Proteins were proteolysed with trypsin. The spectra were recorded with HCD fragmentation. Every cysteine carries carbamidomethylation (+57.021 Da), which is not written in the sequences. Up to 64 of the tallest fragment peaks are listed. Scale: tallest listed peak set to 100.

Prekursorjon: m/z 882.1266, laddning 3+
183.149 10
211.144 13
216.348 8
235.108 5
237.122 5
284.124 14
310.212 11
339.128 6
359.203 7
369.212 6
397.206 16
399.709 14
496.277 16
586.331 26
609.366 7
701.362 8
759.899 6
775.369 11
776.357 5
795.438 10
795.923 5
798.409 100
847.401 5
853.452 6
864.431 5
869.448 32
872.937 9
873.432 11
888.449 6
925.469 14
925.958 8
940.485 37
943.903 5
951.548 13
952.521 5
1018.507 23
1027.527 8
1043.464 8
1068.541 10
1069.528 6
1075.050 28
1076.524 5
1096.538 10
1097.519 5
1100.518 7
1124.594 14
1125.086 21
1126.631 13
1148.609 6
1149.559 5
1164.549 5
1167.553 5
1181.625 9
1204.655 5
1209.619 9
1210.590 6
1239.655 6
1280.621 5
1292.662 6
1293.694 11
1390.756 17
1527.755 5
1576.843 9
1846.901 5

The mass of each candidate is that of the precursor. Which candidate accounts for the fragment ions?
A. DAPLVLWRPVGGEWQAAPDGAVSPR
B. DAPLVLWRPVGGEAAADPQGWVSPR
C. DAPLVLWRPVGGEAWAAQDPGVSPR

DAPLVLWRPVGGEWQAAPDGAVSPR, option A. Matched b and y ion counts: 20 for A, 14 for B and 13 for C.

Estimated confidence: 99%
Peaks accounted for: 183.149 is PL-CO internal; 211.144 is PL internal; 284.124 is b3; 310.212 is PLV internal; 359.203 is y3; 369.212 is a4; 397.206 is b4; 399.709 is y8^2+; 496.277 is b5; 586.331 is y6; 609.366 is b6; 701.362 is y7; 795.438 is b7; 798.409 is y8; 869.448 is y9; 925.469 is y18^2+; 940.485 is y10; 951.548 is b8; 1018.507 is y19^2+; 1068.541 is y11; 1075.050 is y20^2+; 1124.594 is y21^2+; 1125.086 is y21^2+ isotope; 1390.756 is b13; 1576.843 is b14